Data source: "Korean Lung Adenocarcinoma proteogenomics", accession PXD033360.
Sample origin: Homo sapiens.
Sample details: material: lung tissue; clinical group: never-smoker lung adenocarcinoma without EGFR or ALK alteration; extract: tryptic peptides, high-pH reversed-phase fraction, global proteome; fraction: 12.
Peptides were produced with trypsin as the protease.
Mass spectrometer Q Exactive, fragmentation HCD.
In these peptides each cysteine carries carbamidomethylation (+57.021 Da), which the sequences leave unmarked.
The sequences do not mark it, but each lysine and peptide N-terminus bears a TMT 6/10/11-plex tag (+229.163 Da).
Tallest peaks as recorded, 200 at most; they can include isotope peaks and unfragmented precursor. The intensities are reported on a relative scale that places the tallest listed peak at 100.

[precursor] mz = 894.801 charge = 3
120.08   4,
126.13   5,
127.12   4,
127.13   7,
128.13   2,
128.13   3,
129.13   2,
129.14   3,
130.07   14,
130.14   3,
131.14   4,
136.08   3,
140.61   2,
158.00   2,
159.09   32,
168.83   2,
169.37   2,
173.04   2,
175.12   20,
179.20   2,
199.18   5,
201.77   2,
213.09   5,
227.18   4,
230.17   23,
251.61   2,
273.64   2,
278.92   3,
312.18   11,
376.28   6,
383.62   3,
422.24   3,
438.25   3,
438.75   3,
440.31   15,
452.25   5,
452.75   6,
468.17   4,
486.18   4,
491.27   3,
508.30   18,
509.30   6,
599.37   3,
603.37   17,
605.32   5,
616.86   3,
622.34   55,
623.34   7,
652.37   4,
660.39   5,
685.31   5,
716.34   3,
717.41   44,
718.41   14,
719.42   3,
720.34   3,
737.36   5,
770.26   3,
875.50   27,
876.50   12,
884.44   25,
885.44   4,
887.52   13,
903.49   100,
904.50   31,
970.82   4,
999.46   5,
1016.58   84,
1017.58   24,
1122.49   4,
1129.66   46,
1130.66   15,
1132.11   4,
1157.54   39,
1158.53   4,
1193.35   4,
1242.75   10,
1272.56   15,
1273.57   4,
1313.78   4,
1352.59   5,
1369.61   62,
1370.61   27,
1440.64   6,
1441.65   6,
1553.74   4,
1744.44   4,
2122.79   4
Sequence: PIYGGWLLLAPDGTDFDNPVHR
P(correct): 0.99
Alternatives: nothing close
Modified residues: only the fixed ones; Calculated mass: 2681.3805 Da; Backbone bonds with an ion: 18 of 21; Protein match: Myosin phosphatase Rho-interacting protein (MPRIP, Q6WCQ1); Taxon: Homo sapiens; Precursor neutral mass: 2681.381 Da
Marked peaks: imm. F 120.08; reporter 126.13; reporter 127.12; reporter 127.13; reporter 128.13; reporter 128.13; reporter 129.13; reporter 129.14; reporter 130.14; reporter 131.14; imm. Y 136.08; imm. W 159.09; y1 175.12; internal LL-CO 199.18; internal PD 213.09; internal LL 227.18; whole tag 230.17; y2 312.18; b2 440.31; internal PDGTD 486.18; y4-NH3 491.27; y4 508.30; y4 iso1 509.30; b3 603.37; y5-NH3 605.32; y5 622.34; y5 iso1 623.34; b4 660.39; y12 2+ 685.31; b5 717.41; b5 iso1 718.41; b5 iso2 719.42; y6-NH3 720.34; y6 737.36; a6 875.50; a6 iso1 876.50; y7 884.44; y7 iso1 885.44; b6 903.49; b6 iso1 904.50; y8 999.46; b7 1016.58; b7 iso1 1017.58; b8 1129.66; b8 iso1 1130.66; y10 1157.54; y10 iso1 1158.53; b9 1242.75; y11 1272.56; y11 iso1 1273.57; b10 1313.78; y12-NH3 1352.59; y12 1369.61; y12 iso1 1370.61; y13 1440.64; y13 iso1 1441.65; y14 1553.74